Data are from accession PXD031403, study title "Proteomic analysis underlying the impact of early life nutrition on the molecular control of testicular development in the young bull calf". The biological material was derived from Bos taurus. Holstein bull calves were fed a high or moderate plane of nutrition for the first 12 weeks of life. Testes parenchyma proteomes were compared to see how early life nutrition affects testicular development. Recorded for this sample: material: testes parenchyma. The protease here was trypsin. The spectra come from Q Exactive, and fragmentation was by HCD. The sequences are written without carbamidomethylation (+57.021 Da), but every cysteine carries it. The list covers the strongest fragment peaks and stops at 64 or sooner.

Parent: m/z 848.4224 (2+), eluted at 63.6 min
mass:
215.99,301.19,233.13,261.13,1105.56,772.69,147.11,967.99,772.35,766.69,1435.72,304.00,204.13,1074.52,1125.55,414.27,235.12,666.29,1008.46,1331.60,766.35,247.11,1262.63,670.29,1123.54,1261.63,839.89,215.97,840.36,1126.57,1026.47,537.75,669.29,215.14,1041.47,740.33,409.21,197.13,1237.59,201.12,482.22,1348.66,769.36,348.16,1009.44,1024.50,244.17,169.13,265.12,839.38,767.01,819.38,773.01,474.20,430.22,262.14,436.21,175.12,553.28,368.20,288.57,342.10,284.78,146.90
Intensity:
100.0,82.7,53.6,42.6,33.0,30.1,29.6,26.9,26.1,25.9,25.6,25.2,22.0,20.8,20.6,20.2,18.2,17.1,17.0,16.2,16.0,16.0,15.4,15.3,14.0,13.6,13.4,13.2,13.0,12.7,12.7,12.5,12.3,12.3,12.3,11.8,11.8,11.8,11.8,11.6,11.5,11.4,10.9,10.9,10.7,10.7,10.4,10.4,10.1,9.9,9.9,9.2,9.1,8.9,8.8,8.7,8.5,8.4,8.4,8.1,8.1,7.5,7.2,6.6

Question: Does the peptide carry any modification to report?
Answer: Yes, record oxidation on M1 and deamidation on Q12.

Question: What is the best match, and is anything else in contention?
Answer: M(+15.99)LSSGVCTSTIQ(+0.98)LPGK [strong]

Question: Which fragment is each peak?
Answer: 147.11 y1, 204.13 y2, 301.19 y3, 414.27 y4, 1105.56 y10, 553.28 y10²⁺, 1261.63 y12, 1348.66 y13, 1435.72 y14, 261.13 b2, 348.16 b3, 197.13 b2-CH4SO, 474.20 b5-H2O, 233.13 a2, 839.89 precursor-NH3²⁺, 1262.63 y12 iso1

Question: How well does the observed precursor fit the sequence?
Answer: theoretical_mz=848.4182; error=+4.9 ppm.

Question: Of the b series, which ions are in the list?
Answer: b2 and b3.

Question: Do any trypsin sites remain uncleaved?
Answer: There are none.